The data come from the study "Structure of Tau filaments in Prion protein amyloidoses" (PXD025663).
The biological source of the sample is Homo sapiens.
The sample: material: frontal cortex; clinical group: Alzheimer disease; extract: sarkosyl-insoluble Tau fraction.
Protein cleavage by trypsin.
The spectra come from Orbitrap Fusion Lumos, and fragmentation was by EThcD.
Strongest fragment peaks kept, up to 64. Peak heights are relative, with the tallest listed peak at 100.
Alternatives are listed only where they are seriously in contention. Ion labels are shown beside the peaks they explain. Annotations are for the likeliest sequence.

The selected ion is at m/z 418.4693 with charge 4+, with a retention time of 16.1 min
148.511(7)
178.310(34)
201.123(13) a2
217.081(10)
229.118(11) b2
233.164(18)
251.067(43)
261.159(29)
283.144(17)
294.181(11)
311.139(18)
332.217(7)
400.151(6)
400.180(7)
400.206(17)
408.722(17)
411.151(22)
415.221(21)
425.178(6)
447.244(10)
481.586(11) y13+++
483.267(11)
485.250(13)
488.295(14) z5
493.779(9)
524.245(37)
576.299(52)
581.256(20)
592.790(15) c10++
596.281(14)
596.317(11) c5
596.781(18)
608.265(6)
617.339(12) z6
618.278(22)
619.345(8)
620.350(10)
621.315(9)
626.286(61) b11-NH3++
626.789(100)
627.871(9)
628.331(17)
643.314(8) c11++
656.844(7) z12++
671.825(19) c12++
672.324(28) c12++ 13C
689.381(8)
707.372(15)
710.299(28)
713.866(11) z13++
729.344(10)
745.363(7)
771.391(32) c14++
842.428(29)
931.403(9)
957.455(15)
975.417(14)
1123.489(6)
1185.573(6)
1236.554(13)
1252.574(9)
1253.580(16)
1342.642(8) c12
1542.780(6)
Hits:
1. DLNHVC(cam)VISETGKAK 99%
Mods: carbamidomethylation on C6 | Elemental formula: C70H119N21O24S | Calculated monoisotopic mass: 1669.8458 Da | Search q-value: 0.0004 | From protein: Hypoxanthine-guanine phosphoribosyltransferase (HPRT1, P00492) | Measured neutral mass: 1669.848 Da | Residues the ladder does not order: D1-L2, H4-V5, C6-S9, K13-A14